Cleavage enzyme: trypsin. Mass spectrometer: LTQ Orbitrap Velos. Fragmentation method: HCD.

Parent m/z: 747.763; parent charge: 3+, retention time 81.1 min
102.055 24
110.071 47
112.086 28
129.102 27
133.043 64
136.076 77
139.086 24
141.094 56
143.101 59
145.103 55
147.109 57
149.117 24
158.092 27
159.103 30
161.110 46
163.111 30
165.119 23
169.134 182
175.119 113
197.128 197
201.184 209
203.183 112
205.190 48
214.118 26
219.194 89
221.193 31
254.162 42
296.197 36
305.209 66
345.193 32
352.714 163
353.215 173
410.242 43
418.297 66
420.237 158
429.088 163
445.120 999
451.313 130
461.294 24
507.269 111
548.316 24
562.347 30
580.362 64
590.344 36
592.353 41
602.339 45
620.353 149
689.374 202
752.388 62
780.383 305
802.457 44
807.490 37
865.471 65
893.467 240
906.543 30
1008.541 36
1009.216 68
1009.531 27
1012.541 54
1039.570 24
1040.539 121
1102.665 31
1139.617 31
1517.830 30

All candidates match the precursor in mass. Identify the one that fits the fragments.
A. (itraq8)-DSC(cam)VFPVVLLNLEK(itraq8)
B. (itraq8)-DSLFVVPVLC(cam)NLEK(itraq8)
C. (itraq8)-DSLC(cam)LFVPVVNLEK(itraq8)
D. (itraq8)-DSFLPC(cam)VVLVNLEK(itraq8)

C fits best. Looking at matched b and y ions, we get 5 for A, 7 for B, 12 for C and 6 for D.

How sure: 99%
Interpreted peaks:
451.313	y1
580.362	y2
807.490	y4
906.543	y5
1102.665	y7
420.237	b1
507.269	b2
620.353	b3
780.383	b4
893.467	b5
1040.539	b6
1139.617	b7
562.347	y2-H2O
802.457	y11-H2O++
602.339	b3-H2O
592.353	a3
752.388	a4
865.471	a5
1012.541	a6
296.197	int(VPV)
410.242	int(PVVN)
102.055	immonium E
133.043	immonium C(cam)
305.209	whole tag